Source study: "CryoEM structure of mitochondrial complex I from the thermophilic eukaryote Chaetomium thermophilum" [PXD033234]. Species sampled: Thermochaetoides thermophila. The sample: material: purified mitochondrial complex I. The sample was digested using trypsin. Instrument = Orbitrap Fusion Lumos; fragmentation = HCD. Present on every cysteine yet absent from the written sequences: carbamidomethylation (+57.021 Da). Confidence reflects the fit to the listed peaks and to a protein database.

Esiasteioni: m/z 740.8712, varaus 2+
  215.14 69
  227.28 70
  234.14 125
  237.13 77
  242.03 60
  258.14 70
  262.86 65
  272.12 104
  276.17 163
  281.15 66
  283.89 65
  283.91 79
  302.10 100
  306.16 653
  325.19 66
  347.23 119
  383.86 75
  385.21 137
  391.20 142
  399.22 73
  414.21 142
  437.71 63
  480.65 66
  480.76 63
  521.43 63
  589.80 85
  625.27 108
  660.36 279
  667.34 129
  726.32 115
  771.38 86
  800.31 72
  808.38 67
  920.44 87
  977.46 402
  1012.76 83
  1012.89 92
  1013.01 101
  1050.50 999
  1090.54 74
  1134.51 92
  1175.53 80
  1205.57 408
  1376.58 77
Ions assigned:
234.14 y2 +SK
347.23 y3 +I
660.36 y6 +PTD
920.44 y8 +ME
977.46 y9 +G
1090.54 y10 +L
1205.57 y11 +D
667.34 y12^2 +K
276.17 b2 +FK
391.20 b3 +D
1134.51 b10
771.38 y7-H2O
Candidate: FKDLGMEPTDISK
Estimated confidence: confident, 99%
Modified residues: none; Molecular formula: C65H105N15O22S; Calculated monoisotopic mass: 1479.7279 Da; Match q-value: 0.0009; Source protein: NADH dehydrogenase (Ubiquinone)-like protein (CTHT_0048740, G0SB35); Taxon: Chaetomium thermophilum; Neutral mass: 1479.728 Da